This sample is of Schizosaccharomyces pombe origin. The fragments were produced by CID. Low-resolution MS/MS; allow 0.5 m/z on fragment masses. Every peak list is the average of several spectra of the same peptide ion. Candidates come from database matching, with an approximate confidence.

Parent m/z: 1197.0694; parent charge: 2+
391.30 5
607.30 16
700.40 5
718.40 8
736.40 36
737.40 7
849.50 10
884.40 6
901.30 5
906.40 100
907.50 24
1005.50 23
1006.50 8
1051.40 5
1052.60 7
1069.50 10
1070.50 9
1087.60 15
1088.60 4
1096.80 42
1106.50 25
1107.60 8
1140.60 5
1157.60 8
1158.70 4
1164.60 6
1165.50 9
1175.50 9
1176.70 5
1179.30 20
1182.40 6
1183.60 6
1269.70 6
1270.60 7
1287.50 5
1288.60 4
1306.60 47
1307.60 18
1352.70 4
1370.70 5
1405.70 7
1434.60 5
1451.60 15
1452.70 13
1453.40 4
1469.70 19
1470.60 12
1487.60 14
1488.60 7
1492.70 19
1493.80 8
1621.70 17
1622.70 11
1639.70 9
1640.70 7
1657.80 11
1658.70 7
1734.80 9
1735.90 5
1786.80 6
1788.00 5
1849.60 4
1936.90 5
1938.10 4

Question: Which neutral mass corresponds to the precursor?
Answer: Computed: 2392.124 Da. Method: (m/z − 1.00728) × 2.

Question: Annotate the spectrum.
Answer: {"y3": 391.30, "y5": 607.30, "y6-H2O": 718.40, "y6": 736.40, "y6 13C": 737.40, "y7": 849.50, "b9-NH3": 884.40, "b9": 901.30, "y8": 906.40, "y8 13C": 907.50, "y9": 1005.50, "y9 13C": 1006.50, "b11-H2O": 1069.50, "b11 or y21-H2O^2": 1087.60, "y21^2": 1096.80, "y10": 1106.50, "y10 13C": 1107.60, "y11-H2O": 1175.50, "y11-H2O 13C": 1176.70, "b12-H2O": 1182.40, "b13-H2O": 1269.70, "b13-NH3": 1270.60, "b13": 1287.50, "y12": 1306.60, "y12 13C": 1307.60, "b14-H2O": 1370.70, "y13": 1405.70, "b15-H2O": 1469.70, "b15-H2O 13C": 1470.60, "b15": 1487.60, "b15 13C": 1488.60, "y14": 1492.70, "y14 13C": 1493.80, "y15": 1621.70, "y15 13C": 1622.70, "b17-H2O": 1639.70, "b17": 1657.80, "b17 13C": 1658.70, "y16": 1734.80, "y16 13C": 1735.90, "b18": 1786.80, "b18 13C": 1788.00, "y18": 1936.90, "y18 13C": 1938.10}

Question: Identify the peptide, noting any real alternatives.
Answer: NSPSASDIESVLSTVGIESESER (prob. 99%)